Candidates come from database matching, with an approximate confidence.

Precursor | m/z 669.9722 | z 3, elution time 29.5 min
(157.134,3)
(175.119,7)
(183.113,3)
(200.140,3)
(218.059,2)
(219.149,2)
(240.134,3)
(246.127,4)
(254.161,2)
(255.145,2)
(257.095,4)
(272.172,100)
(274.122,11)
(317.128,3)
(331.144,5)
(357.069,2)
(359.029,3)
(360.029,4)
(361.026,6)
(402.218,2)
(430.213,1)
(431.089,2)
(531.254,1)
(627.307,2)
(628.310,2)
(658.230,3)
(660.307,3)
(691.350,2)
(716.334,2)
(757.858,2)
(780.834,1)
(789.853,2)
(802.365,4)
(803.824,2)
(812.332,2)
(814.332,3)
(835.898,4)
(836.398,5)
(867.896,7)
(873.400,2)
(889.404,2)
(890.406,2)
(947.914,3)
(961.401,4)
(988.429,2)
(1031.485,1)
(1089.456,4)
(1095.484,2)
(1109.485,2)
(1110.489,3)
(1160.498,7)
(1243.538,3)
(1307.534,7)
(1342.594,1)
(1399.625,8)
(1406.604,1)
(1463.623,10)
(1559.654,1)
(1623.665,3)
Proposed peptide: LC[Carbamidomethyl]GVM[Oxidation]AQFRPEGDSGDPR
Probability: 90%
Molecular formula: C82H130N26O29S2; Theoretical neutral mass: 2006.8938 Da; Error: +0.5 ppm; Bond coverage: 8 of 17; Protein match: DUF3579 domain-containing protein (H16_A3064, Q0K782); Position in protein: 29-46; Stretches of unproven order: A6-D13, S14-D16
Marked peaks: 175.119 [y1] | 272.172 [y2] | 531.254 [y5] | 716.334 [y13^2] | 789.853 [y14^2] | 867.896 [y16^2] | 947.914 [y17^2] | 274.122 [b2] | 331.144 [b3] | 430.213 [b4] | 254.161 [y2-H2O] | 255.145 [y2-NH3] | 814.332 [y8-H2O] | 757.858 [y14-CH4SO^2] | 835.898 [y16-CH4SO^2] | 246.127 [a2] | 402.218 [a4] | 218.059 [internal C[Carbamidomethyl]G] | 317.128 [internal C[Carbamidomethyl]GV] | 836.398 [y16-CH4SO^2 13C]

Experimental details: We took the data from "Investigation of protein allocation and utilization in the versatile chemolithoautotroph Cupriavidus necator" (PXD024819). This one is from Cupriavidus necator H16. The sample: strain: H16 (DSM 428); genome: GCA_000009285.2; material: whole cells; setting: chemostat steady state; medium: minimal medium, ammonium limitation (fructose carbon source); dilution rate: 0.25 per hour. Cleaved with trypsin. MS2 spectra: HCD, acquired on Q Exactive HF.